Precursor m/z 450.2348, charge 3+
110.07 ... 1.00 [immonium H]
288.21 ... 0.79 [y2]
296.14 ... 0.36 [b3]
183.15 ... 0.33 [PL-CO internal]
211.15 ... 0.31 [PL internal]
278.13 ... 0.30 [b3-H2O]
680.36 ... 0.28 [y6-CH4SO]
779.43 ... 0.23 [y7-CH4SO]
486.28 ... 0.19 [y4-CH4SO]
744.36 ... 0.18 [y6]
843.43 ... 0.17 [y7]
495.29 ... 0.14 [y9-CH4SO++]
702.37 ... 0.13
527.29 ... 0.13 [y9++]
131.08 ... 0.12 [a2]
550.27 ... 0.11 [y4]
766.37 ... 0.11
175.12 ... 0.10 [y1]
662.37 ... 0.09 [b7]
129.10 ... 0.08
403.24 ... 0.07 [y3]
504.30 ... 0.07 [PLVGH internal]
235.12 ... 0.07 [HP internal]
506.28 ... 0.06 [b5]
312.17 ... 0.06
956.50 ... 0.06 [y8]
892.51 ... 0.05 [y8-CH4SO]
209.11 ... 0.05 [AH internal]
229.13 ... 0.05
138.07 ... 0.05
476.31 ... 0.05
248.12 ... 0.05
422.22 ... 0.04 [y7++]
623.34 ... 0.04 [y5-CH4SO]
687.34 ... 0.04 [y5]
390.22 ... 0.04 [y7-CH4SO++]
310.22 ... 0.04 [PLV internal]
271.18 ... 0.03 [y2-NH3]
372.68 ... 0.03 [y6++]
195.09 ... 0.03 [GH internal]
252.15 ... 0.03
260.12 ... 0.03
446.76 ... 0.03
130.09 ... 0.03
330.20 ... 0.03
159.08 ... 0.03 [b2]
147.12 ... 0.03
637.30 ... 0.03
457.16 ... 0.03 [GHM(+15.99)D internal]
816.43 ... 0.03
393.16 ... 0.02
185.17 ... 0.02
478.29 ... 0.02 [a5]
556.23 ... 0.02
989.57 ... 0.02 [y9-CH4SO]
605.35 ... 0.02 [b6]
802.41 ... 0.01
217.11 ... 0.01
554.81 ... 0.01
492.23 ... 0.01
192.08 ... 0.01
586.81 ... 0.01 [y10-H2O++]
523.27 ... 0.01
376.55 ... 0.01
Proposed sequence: SAHPLVGHM(+15.99)DLR
P(correct): 99%
Elemental formula: C57H93N19O17S | Theoretical neutral mass: 1347.6718 Da | Error: +8.0 ppm | Backbone bonds with an ion: 10 of 11 | Protein's organism: Homo sapiens | Neutral mass: 1347.683 Da

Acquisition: The analysed material came from Homo sapiens. Spectra were acquired by HCD fragmentation.